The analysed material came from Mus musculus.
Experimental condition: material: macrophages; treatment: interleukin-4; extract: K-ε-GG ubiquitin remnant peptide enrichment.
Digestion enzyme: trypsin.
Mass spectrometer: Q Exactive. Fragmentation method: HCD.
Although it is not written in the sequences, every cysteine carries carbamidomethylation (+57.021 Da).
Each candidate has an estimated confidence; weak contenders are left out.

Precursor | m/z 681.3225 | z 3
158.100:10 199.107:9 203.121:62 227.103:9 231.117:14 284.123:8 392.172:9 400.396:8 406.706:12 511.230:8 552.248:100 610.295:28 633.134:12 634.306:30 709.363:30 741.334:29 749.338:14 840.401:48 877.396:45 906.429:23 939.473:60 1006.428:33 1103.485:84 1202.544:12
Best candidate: MVSQSHAVVPEGADK(+114.04)GCR
Confidence in the match: 0.99
Alternatives: none
Formula: C82H136N28O29S2 | Monoisotopic mass: 2040.9469 Da | Precursor error: -0.6 ppm | Backbone bonds with an ion: 9 of 17 | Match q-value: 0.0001 | From protein: Macrophage mannose receptor 1 (Mrc1, Q61830) | Protein positions: 488-505 | Protein's organism: Mus musculus | Precursor neutral mass: 2040.946 Da | Order taken from the database: M1-V2, S3-A7, G12-A13, G16-R18
Interpreted peaks: 199.107 PE-CO internal, 203.121 a2, 227.103 PE internal, 231.117 b2, 284.123 PEG internal, 392.172 y3, 552.248 y9 2+, 634.306 y4, 741.334 b7, 749.338 y5, 840.401 b8, 877.396 y7, 906.429 y16 2+, 939.473 b9, 1006.428 y8, 1103.485 y9, 1202.544 y10